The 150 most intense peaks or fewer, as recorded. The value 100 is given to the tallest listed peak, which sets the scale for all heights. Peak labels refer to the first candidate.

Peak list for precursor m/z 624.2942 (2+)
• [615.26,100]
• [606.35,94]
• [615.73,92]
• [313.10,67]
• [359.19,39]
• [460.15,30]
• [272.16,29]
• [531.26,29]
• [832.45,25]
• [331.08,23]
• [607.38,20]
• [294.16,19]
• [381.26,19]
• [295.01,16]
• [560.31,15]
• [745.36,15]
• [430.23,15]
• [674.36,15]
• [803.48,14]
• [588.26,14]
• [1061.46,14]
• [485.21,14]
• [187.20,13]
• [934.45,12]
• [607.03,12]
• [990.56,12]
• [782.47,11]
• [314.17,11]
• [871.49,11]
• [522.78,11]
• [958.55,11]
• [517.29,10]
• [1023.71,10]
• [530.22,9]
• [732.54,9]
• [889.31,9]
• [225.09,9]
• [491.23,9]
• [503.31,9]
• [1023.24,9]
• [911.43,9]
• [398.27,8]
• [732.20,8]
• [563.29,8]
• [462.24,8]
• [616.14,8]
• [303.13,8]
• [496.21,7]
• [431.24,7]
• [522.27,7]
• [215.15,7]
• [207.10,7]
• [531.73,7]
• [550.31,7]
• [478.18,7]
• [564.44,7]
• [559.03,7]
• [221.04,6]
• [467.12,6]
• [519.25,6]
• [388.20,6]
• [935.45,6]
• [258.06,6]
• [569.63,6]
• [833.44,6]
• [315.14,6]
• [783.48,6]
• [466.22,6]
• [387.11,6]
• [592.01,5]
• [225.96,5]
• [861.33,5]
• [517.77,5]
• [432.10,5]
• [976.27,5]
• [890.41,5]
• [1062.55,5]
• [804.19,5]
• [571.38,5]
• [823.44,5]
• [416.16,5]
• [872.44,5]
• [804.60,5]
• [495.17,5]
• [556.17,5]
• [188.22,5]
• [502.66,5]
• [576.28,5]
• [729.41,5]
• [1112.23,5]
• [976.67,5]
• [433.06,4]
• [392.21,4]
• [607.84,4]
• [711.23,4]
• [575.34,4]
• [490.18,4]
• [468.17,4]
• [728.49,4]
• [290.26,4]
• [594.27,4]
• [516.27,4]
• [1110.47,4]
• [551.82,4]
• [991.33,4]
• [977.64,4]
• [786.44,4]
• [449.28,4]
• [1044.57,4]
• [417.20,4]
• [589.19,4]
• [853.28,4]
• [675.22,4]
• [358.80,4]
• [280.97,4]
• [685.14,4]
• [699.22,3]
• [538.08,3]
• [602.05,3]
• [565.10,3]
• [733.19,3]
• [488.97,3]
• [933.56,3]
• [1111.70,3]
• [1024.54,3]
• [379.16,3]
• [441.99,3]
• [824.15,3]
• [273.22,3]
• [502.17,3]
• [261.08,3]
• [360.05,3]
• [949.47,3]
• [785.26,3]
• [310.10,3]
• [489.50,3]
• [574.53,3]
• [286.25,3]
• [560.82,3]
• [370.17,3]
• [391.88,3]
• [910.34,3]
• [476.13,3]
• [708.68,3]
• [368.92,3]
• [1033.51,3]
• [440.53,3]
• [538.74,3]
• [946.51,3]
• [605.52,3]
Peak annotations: y2 (272.16), y3 (359.19), y4 (430.23), y6 (674.36), y7 (745.36), y8 (832.45), y10 (990.56), y11 (1061.46), y11++ (531.26), b2 (187.20), b3 (258.06), b5 (416.16), b6 (503.31), b10 (889.31), b5-H2O (398.27), b6-H2O (485.21), a5 (388.20), precursor-H2O++ (615.26), y3 13C (360.05), y6 13C (675.22), y8 13C (833.44), b10 13C (890.41), y11 13C (1062.55)
Plausible peptides:
- SVAGTSADEASPR (confidence 99%)
PTMs: none; Chemical formula: C49H82N16O22; Theoretical neutral mass: 1246.5790 Da; Explained intensity: 27%; Protein match: STAS domain-containing protein (AB1Y20_023590, A0AB34JGP6); Organism: Prymnesium parvum; Observed mass: 1246.574 Da; Stretches of unproven order: S1-V2, G4-T5, D8-E9, P12-R13

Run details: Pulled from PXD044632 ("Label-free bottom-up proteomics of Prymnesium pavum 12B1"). The sample material stems from Prymnesium parvum. enzyme=trypsin. These are CID spectra acquired on Orbitrap Fusion. Fragment tolerance: 0.5 m/z.